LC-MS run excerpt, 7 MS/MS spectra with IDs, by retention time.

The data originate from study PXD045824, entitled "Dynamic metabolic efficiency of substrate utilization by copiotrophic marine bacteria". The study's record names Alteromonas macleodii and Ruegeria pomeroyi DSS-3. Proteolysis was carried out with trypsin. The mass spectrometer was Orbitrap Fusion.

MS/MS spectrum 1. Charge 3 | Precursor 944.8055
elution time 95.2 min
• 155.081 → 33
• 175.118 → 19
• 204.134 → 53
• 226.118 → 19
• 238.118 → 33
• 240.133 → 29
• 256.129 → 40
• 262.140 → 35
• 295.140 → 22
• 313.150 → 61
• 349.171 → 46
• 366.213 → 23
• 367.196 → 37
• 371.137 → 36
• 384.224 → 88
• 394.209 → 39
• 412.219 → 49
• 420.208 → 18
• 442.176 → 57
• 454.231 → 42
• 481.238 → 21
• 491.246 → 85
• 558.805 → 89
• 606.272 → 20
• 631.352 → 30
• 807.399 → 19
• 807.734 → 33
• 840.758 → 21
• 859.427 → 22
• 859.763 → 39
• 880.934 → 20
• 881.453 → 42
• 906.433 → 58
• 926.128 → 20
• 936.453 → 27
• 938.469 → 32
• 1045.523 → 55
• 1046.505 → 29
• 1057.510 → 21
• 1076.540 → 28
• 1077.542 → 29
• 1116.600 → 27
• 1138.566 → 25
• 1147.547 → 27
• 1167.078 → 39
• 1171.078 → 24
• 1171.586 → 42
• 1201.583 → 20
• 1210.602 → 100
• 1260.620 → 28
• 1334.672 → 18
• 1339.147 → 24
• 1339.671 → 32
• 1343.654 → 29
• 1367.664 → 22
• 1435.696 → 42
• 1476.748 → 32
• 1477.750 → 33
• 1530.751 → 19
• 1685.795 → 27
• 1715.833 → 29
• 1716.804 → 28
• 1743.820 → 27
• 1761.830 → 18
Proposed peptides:
#1 GPTGVSGSVSNKTEGLEDLRAAVDAASDK with an M+1 precursor, probability 99%
Monoisotopic mass: 2830.3945 Da | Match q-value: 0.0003 | Protein's organism: Ruegeria pomeroyi
Labelled peaks:
m/z 262.140: y2
m/z 349.171: y3
m/z 420.208: y4
m/z 491.246: y5
m/z 606.272: y6
m/z 1116.600: y11
m/z 558.805: y11^2
m/z 880.934: y17^2
m/z 1045.523: y20^2
m/z 1138.566: y22^2
m/z 1167.078: y23^2
m/z 1210.602: y24^2
m/z 859.427: y26^3
m/z 155.081: b2
m/z 256.129: b3
m/z 313.150: b4
m/z 412.219: b5
m/z 1171.078: b24^2
m/z 1343.654: y13-17
m/z 1743.820: y17-17
m/z 1201.583: y24-18^2
m/z 238.118: b3-18
m/z 295.140: b4-18
m/z 394.209: b5-18
m/z 481.238: b6-18
m/z 906.433: b19-17^2
m/z 384.224: a5
m/z 938.469: precursor-18^3
m/z 859.763: y26^3 M+1
m/z 1171.586: b24^2 M+1

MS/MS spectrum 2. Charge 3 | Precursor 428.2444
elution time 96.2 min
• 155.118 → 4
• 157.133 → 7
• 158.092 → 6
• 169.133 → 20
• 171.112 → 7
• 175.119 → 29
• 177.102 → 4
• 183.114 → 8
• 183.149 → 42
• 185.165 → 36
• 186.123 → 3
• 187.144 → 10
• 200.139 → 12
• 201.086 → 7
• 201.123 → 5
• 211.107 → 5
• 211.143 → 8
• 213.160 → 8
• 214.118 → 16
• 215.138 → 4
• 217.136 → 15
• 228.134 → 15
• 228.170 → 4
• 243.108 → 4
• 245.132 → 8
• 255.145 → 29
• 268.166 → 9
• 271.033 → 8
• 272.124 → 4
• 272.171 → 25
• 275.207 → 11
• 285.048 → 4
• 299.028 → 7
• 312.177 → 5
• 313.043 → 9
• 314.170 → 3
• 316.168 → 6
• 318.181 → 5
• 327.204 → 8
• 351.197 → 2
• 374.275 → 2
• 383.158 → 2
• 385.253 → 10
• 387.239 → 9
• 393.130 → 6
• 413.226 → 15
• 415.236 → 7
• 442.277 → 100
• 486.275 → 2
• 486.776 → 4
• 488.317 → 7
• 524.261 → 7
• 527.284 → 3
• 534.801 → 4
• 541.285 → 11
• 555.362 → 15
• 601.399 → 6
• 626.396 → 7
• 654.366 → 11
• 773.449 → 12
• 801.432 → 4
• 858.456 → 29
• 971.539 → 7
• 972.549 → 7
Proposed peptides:
#1 VNLEAEALGLPR with an M+1 precursor, probability 99%
Monoisotopic mass: 1280.7089 Da | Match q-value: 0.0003 | Protein's organism: Ruegeria pomeroyi
Labelled peaks:
m/z 175.119: y1
m/z 272.171: y2
m/z 385.253: y3
m/z 442.277: y4
m/z 555.362: y5
m/z 626.396: y6
m/z 534.801: y10^2
m/z 214.118: b2
m/z 327.204: b3
m/z 527.284: b5
m/z 158.092: y1-17
m/z 255.145: y2-17
m/z 186.123: a2
m/z 268.166: int. GLP
m/z 272.124: int. AEA
m/z 314.170: int. LEA

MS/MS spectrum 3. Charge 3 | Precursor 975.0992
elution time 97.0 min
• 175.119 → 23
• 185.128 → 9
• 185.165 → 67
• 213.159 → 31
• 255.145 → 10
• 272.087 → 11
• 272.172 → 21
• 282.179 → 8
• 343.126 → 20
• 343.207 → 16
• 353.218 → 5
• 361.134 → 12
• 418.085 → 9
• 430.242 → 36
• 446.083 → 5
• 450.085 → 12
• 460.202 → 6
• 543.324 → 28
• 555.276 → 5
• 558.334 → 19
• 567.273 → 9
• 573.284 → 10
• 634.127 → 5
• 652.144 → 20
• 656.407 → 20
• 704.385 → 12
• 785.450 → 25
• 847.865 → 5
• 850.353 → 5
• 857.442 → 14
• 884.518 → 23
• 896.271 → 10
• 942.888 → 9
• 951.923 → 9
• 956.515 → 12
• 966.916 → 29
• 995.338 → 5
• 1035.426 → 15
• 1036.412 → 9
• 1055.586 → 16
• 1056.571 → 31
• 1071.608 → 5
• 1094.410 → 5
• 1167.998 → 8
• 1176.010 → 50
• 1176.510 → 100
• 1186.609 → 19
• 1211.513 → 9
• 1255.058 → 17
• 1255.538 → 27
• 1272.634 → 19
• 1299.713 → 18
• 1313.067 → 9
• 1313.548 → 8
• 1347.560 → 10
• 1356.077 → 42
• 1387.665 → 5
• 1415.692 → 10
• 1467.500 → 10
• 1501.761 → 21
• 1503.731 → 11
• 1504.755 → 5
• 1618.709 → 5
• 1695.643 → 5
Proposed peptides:
#1 IVSDSAPALADEDDDDSEGDVEILSAPR with a sodium ion in place of a proton (+21.982 Da); the site is not settled, probability 90%
Protein's organism: Ruegeria pomeroyi
Labelled peaks:
m/z 175.119: y1
m/z 272.172: y2
m/z 343.207: y3
m/z 430.242: y4
m/z 543.324: y5
m/z 656.407: y6
m/z 785.450: y7
m/z 884.518: y8
m/z 1056.571: y10
m/z 1272.634: y12
m/z 1387.665: y13
m/z 1035.426: y19^2
m/z 1176.010: y22^2
m/z 1211.513: y23^2
m/z 1255.058: y24^2
m/z 1356.077: y26^2
m/z 213.159: b2
m/z 573.284: b6
m/z 255.145: y2-17
m/z 1347.560: y26-17^2
m/z 282.179: b3-18
m/z 555.276: b6-18
m/z 185.165: a2
m/z 185.128: int. AL
m/z 353.218: int. APAL
m/z 361.134: int. SDSA
m/z 1176.510: y22^2 M+1

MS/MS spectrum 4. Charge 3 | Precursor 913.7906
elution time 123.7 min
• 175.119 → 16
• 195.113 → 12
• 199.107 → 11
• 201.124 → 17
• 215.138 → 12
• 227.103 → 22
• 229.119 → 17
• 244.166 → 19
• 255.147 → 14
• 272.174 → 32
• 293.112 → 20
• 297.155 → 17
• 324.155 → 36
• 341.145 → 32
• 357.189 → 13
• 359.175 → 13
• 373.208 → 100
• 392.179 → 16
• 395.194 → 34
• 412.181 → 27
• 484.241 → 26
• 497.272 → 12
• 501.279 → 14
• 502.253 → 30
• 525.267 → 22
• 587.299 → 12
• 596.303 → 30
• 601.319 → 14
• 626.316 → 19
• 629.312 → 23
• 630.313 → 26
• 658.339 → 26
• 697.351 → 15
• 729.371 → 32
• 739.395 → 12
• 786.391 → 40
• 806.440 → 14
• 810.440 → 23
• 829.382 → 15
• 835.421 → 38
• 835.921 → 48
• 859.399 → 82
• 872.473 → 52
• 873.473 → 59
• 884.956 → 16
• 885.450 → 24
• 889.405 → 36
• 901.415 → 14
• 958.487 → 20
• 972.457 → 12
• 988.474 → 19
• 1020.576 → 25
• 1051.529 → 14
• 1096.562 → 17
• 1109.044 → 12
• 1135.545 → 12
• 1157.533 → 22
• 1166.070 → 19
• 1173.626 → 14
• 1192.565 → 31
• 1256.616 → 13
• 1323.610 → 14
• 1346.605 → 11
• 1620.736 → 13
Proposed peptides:
#1 ITPDQALAPLPPEAMGFVC[Carbamidomethyl]AGVEPEK with an M+2 precursor, probability 99%
Monoisotopic mass: 2736.3503 Da | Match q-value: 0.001 | Protein's organism: Ruegeria pomeroyi
Labelled peaks:
m/z 373.208: y3
m/z 502.253: y4
m/z 601.319: y5
m/z 658.339: y6
m/z 729.371: y7
m/z 889.405: y8
m/z 988.474: y9
m/z 1135.545: y10
m/z 1192.565: y11
m/z 1323.610: y12
m/z 1620.736: y15
m/z 859.399: y16^2
m/z 215.138: b2
m/z 626.316: b6
m/z 739.395: b7
m/z 810.440: b8
m/z 1020.576: b10
m/z 484.241: y4-18
m/z 324.155: int. PPE
m/z 341.145: int. PDQ
m/z 395.194: int. PPEA
m/z 412.181: int. PDQA
m/z 525.267: int. PDQAL
m/z 596.303: int. PDQALA

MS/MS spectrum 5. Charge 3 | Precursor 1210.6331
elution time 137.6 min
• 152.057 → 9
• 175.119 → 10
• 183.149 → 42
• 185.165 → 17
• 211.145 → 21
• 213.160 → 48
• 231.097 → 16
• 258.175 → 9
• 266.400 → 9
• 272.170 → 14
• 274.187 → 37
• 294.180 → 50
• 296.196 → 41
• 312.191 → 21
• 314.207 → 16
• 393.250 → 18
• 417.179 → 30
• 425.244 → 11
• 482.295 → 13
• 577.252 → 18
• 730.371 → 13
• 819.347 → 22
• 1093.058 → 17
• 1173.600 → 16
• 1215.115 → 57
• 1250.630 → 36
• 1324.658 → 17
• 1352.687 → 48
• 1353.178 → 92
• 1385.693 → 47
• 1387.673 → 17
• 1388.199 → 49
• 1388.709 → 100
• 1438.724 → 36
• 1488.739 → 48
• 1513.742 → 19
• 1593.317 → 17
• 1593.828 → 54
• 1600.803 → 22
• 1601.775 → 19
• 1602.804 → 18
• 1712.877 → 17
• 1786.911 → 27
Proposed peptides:
#1 IVTEPITVAGFAPFGDLLSVSGAPDKIINQGQC[Carbamidomethyl]GR with an M+2 precursor, probability 90%
Monoisotopic mass: 3626.8767 Da | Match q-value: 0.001 | Protein's organism: Ruegeria pomeroyi
Labelled peaks:
m/z 175.119: y1
m/z 577.252: y5
m/z 819.347: y7
m/z 1173.600: y10
m/z 1385.693: y12
m/z 1513.742: y14
m/z 1600.803: y15
m/z 1786.911: y17
m/z 1093.058: y21^2
m/z 1215.115: y23^2
m/z 1250.630: y24^2
m/z 1352.687: y26^2
m/z 1388.199: y27^2
m/z 1593.317: y31^2
m/z 213.160: b2
m/z 314.207: b3
m/z 1438.724: y13-18
m/z 296.196: b3-18
m/z 425.244: b4-18
m/z 185.165: a2
m/z 183.149: int. PI-28
m/z 211.145: int. PI
m/z 231.097: int. TE
m/z 294.180: int. PIT-18
m/z 312.191: int. PIT
m/z 417.179: int. PFGD
m/z 482.295: int. PITVA
m/z 1353.178: y26^2 M+1
m/z 1388.709: y27^2 M+1
m/z 1593.828: y31^2 M+1

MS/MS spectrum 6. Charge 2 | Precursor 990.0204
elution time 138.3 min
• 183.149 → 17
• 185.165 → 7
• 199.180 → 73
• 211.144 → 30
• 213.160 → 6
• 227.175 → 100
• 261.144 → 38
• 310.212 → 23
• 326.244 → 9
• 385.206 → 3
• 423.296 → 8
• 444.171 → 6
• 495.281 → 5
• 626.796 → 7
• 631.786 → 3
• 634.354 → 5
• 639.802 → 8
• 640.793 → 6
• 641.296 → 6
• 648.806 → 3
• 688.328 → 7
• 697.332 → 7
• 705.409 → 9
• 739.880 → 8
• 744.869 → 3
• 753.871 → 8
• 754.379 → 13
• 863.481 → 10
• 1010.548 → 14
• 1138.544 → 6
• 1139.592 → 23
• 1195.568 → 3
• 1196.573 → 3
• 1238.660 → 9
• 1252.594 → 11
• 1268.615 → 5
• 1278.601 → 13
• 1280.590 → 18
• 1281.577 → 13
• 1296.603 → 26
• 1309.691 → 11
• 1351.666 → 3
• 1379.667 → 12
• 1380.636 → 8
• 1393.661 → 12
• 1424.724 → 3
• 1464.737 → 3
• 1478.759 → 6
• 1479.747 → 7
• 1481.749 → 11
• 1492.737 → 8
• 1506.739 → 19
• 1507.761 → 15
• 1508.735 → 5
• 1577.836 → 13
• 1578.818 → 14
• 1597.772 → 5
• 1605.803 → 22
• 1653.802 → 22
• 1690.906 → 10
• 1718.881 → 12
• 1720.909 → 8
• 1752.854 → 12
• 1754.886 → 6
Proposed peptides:
#1 ILVGDGDAVEFGTPLVIIE, carrying a sodium ion in place of a proton (+21.982 Da) at an undetermined site, probability 90%
Protein's organism: Ruegeria pomeroyi
Labelled peaks:
m/z 261.144: y2
m/z 1139.592: y10
m/z 1238.660: y11
m/z 1309.691: y12
m/z 1424.724: y13
m/z 1481.749: y14
m/z 1653.802: y16
m/z 1752.854: y17
m/z 227.175: b2
m/z 326.244: b3
m/z 1138.544: b11
m/z 1195.568: b12
m/z 1296.603: b13
m/z 1393.661: b14
m/z 1506.739: b15
m/z 1605.803: b16
m/z 1718.881: b17
m/z 1278.601: b13-18
m/z 199.180: a2
m/z 1268.615: a13
m/z 1690.906: a17
m/z 183.149: int. PL-28
m/z 185.165: int. LV-28
m/z 211.144: int. PL
m/z 213.160: int. LV
m/z 310.212: int. PLV
m/z 385.206: int. LVGD
m/z 423.296: int. PLVI
m/z 1196.573: b12 M+1

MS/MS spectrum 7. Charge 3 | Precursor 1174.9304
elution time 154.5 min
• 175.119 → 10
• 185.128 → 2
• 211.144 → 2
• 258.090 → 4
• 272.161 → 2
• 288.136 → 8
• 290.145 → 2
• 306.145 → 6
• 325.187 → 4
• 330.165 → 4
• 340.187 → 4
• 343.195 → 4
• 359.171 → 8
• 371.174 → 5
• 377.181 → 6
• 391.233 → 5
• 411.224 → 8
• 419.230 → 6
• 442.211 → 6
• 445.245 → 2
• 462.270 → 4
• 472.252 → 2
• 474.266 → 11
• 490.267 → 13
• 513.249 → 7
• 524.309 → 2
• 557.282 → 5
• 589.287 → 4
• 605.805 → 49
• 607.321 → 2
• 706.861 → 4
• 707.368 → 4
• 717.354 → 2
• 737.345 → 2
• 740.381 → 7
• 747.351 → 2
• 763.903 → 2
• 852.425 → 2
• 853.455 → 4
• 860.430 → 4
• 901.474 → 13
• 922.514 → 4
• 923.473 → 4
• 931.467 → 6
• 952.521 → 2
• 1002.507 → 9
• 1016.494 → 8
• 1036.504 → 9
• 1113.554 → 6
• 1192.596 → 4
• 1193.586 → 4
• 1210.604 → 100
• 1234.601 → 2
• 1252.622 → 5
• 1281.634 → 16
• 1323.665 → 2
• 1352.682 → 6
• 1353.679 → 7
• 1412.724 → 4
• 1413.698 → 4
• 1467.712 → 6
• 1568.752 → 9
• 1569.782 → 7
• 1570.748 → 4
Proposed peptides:
#1 FSAIAPC[Carbamidomethyl]IAAPLEAITDLVTDAAPPDALQDALDR with an M+1 precursor, probability 99%
Monoisotopic mass: 3520.7760 Da | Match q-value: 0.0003 | Protein's organism: Ruegeria pomeroyi
Labelled peaks:
m/z 175.119: y1
m/z 290.145: y2
m/z 474.266: y4
m/z 589.287: y5
m/z 717.354: y6
m/z 901.474: y8
m/z 1016.494: y9
m/z 1113.554: y10
m/z 557.282: y10^2
m/z 1210.604: y11
m/z 605.805: y11^2
m/z 1281.634: y12
m/z 1352.682: y13
m/z 1467.712: y14
m/z 1568.752: y15
m/z 306.145: b3
m/z 419.230: b4
m/z 490.267: b5
m/z 747.351: b7
m/z 860.430: b8
m/z 931.467: b9
m/z 1002.507: b10
m/z 1412.724: b14
m/z 1192.596: y11-18
m/z 1193.586: y11-17
m/z 288.136: b3-18
m/z 472.252: b5-18
m/z 1323.665: b13-18
m/z 391.233: a4
m/z 462.270: a5
m/z 185.128: int. AI
m/z 211.144: int. PL
m/z 258.090: int. PC[Carbamidomethyl]
m/z 272.161: int. SAI
m/z 330.165: int. ITD
m/z 340.187: int. PLE
m/z 343.195: int. SAIA
m/z 371.174: int. PC[Carbamidomethyl]I
m/z 411.224: int. APLE
m/z 442.211: int. IAPC[Carbamidomethyl]
m/z 513.249: int. PC[Carbamidomethyl]IAA
m/z 524.309: int. PLEAI
m/z 1353.679: y13 M+1